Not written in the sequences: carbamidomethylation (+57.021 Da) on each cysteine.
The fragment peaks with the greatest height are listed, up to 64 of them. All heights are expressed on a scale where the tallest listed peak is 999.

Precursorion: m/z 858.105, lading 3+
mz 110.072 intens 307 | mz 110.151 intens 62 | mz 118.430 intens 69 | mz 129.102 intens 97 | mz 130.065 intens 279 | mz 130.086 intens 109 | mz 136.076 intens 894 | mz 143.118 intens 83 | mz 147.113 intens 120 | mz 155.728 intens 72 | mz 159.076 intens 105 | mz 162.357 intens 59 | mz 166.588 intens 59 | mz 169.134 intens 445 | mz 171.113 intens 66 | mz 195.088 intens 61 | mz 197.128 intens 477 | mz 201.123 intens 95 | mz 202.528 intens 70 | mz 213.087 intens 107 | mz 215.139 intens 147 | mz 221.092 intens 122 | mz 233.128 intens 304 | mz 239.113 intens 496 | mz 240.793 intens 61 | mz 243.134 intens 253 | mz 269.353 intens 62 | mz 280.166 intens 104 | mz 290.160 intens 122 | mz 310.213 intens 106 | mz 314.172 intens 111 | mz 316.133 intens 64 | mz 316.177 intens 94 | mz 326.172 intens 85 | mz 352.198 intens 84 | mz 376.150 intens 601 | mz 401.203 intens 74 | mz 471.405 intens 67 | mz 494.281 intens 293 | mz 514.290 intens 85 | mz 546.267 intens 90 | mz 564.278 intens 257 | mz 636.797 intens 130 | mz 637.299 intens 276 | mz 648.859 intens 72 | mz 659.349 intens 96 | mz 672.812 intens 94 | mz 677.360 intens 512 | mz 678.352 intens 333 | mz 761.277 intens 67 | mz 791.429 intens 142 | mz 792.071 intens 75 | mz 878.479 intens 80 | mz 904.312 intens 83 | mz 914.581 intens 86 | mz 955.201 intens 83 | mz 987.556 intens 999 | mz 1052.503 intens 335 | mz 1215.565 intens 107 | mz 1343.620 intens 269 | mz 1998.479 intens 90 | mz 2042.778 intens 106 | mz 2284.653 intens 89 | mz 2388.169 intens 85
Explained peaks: 110.07: H immonium, 129.10: y1-H2O, 130.09: y1-NH3, 136.08: Y immonium, 147.11: y1, 159.08: internal-SA, 169.13: internal-PV-CO, 197.13: internal-PV, 201.12: internal-LS, 213.09: internal-PD, 215.14: internal-TL, 221.09: internal-YG, 239.11: b2, 243.13: internal-LE, 310.21: internal-PVL, 314.17: internal-ALE, 326.17: internal-LPD, 352.20: b3, 376.15: internal-PYD, 401.20: internal-LSAE, 494.28: y9++, 546.27: b5-H2O, 564.28: b5, 636.80: b11++, 659.35: b6-H2O, 677.36: b6, 678.35: y6, 791.43: y7, 987.56: y9, 1052.50: b9, 1215.57: b10, 1343.62: b12
Proposed peptide: HTLPDLPYDYGALEPVLSAEIMK
Conf.: 99%
Theoretical neutral mass: 2571.2931 Da | From protein: Superoxide dismutase (Bm13778, A0A0K0IYY8) | Precursor neutral mass: 2571.293 Da | Order not shown by the fragments: H1-T2, P4-D5, P7-D9, L13-E14, P15-V16, S18-M22

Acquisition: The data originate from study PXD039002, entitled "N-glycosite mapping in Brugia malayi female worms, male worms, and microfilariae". Source organism: Brugia malayi. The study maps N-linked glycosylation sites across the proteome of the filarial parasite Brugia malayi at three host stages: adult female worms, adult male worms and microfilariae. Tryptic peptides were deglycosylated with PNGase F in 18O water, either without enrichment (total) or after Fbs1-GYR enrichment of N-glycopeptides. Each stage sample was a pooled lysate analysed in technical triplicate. Sample conditions: material: whole worms; time: adult female; treatment: PNGase F deglycosylation in 18O water; extract: total tryptic peptides (no enrichment). Digestion of the proteins employed trypsin. The mass spectrometer used was Q Exactive, with HCD as the fragmentation method.